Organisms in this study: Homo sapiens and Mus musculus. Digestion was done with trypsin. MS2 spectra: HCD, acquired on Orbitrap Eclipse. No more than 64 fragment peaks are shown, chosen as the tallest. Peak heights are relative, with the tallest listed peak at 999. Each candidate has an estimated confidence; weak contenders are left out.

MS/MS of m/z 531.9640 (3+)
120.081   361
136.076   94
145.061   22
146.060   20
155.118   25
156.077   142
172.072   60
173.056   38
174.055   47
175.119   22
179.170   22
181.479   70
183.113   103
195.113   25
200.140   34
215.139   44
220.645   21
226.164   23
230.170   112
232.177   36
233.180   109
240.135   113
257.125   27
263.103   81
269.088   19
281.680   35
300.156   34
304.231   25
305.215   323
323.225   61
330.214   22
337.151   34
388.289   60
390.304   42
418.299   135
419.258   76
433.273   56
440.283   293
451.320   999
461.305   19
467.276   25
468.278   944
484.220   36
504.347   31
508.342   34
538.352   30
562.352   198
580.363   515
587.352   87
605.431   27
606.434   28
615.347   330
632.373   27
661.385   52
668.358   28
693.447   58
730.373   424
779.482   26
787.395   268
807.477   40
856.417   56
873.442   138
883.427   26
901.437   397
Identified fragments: 120.081 imm F, 136.076 imm Y, 145.061 int. DG-CO, 172.072 int. GN, 173.056 int. DG, 226.164 y1++, 263.103 int. FD, 281.680 y2-H2O++, 305.215 whole tag, 440.283 a1, 451.320 y1, 468.278 b1, 562.352 y2-H2O, 580.363 y2, 587.352 a2, 615.347 b2, 693.447 y3, 730.373 b3, 787.395 b4, 873.442 a5, 883.427 b5-H2O, 901.437 b5
Matches: {"(+304.21)-YFDGNLEK(+304.21)": "confident"}
Elemental formula: C61[13C]14H114N12[15N]4O21
Precursor mass error: +0.4 ppm
Explained intensity: 74%
Cleavages seen: 7 of 7
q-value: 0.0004
Stretches of unproven order: none